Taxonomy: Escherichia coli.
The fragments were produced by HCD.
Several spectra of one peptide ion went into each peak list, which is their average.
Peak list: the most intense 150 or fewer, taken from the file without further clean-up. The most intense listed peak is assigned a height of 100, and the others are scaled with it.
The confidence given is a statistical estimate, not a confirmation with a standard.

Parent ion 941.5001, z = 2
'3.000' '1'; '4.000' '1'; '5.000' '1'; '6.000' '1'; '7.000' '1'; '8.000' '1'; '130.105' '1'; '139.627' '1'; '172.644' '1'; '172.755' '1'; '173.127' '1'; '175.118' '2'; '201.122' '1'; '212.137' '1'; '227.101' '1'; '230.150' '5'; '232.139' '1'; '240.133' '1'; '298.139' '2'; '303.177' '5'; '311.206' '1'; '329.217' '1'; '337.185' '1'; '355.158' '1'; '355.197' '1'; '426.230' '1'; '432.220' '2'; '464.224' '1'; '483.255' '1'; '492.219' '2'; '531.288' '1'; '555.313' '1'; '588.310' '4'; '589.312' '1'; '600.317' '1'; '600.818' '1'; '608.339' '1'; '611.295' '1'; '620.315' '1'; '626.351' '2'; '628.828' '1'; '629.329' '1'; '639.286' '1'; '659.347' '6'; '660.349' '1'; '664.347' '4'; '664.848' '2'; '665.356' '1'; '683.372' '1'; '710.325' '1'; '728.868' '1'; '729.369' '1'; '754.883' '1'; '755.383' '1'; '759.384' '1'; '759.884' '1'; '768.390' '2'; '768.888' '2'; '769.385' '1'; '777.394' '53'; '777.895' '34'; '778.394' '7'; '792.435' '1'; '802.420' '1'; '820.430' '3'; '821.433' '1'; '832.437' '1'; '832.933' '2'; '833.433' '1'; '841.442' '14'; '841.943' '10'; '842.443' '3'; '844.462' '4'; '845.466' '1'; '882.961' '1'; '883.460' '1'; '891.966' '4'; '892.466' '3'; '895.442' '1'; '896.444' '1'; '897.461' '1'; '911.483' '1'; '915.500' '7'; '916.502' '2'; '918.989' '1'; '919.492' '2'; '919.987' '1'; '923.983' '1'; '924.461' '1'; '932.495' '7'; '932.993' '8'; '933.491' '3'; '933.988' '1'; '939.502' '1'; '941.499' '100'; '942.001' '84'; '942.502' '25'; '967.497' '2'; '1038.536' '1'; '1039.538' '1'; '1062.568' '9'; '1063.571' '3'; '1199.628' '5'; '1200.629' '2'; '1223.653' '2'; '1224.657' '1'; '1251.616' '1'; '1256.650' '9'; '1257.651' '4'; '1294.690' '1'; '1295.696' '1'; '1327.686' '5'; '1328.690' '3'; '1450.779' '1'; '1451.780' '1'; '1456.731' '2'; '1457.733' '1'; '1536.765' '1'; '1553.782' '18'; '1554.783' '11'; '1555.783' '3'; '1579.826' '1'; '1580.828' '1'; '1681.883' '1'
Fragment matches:
- 941.499: prec^2
- 942.001: prec^2+i
- 777.394: y16^2
- 777.895: y16^2+i
- 942.502: prec^2+2i
- 1553.782: y16
- 841.442: y17^2
- 1554.783: y16+i
- 841.943: y17^2+i
- 1256.650: y13
- 1062.568: y11
- 932.993: prec-H2O^2+i
- 915.500: y10
- 778.394: y16^2+2i
- 932.495: prec-H2O^2
- 1199.628: y12
- 1327.686: y14
- 230.150: TK internal
- 588.310: y6
- 1257.651: y13+i
- 844.462: y9
- 891.966: y18^2
- 664.347: y14^2
- 1063.571: y11+i
- 1555.783: y16+2i
- 842.443: y17^2+2i
- 933.491: prec-H2O^2+2i
- 892.466: y18^2+i
- 1328.690: y14+i
- 820.430: b8
- 1200.629: y12+i
- 916.502: y10+i
- 967.497: b9
- 1456.731: y15
- 492.219: PEAGH internal
- 664.848: y14^2+i
- 768.390: y16-H2O^2
- 768.888: y16-H2O^2+i
- 832.933: y17-NH3^2
- 626.351: b6
- 298.139: PEA internal
- 639.286: PEAGHF internal
- 1294.690: b13
- 832.437: y17-H2O^2
- 1038.536: b10
- 600.317: y12^2
- 1457.733: y15+i
- 845.466: y9+i
- 555.313: b5
- 232.139: y2
- 683.372: b7
- 728.868: y15^2
- 628.828: y13^2
- 201.122: b2
- 933.988: prec-H2O^2+3i
- 173.127: a2
- 227.101: PE internal
- 426.230: KPEA internal
- 665.356: y14^2+2i
- 1295.696: b13+i
- 212.137: TK-H2O internal
- 821.433: b8+i
- 833.433: y17-NH3^2+i
- 329.217: b3
- 355.197: KPE internal
- 792.435: a8
- 589.312: y6+i
- 1536.765: y16-NH3
- 769.385: y16-H2O^2+2i
- 608.339: b6-H2O
- 355.158: PEAG internal
- 1039.538: b10+i
- 802.420: b8-H2O
- 311.206: b3-H2O
- 883.460: y18-H2O^2+i
- 729.369: y15^2+i
- 600.818: y12^2+i
- 629.329: y13^2+i
- 939.502: a9
- 882.961: y18-H2O^2
- 1681.883: y17
- 337.185: KPE-H2O internal
- 620.315: y13-NH3^2
Interpretation: VTKPEAGHFAKAGVEAGRG [0.95]
Modifications: none
Formula: C82H132N26O25
Backbone bonds with an ion: 12 of 18
Residues the ladder does not order: K11-G13, V14-G17, R18-G19